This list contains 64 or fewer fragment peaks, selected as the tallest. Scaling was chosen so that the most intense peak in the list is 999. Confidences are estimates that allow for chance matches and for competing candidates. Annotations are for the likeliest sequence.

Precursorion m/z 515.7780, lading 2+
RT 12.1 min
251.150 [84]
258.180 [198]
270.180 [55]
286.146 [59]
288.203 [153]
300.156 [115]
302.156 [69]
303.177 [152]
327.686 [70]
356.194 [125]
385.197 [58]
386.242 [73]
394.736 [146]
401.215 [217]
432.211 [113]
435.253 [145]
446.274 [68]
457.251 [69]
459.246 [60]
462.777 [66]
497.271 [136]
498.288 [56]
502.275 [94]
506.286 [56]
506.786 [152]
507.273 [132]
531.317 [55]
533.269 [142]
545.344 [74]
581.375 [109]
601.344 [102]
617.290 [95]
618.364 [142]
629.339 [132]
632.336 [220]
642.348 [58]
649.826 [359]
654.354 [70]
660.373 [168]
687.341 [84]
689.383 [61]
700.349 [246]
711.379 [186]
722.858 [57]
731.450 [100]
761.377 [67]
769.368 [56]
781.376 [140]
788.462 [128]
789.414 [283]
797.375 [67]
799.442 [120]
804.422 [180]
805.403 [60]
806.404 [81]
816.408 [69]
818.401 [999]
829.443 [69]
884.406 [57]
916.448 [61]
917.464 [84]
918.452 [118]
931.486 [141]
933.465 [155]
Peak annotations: 303.18 (y2 +QR) | 533.27 (y4 +TE) | 632.34 (y5 +V) | 761.38 (y6 +E) | 818.40 (y7 +G) | 931.49 (y8 +L) | 270.18 (b3 +VLG) | 498.29 (b5 +EV) | 507.27 (parent-17^2) | 300.16 (int LGE)
Putative IDs:
1) VLGEVTEQR, probability 99%
Mods: none | Calculated mass: 1029.5455 Da | Mass error: -3.9 ppm | Share of listed intensity explained: 26% | Cleavages seen: 6 of 8 | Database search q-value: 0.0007 | Source protein: GMP synthase [glutamine-hydrolyzing] (guaA, A0AAE6G0N5) | Residues: 404-412 | Taxon: Myxococcus xanthus | Observed mass: 1029.541 Da | Order not fixed by the main ion series: T6-E7, Q8-R9

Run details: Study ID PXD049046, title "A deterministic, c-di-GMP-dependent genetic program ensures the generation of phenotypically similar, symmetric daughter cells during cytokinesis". The sample under study is from Myxococcus xanthus. The sample: material: cells; treatment: biotin 100 µM and cephalexin 35 µg/ml; time: 4 h; medium: 1% CTT liquid medium; extract: streptavidin enrichment of biotinylated proteins, on-bead tryptic digest. Digestion was done with trypsin. Fragmentation: HCD; instrument: Orbitrap Exploris 480.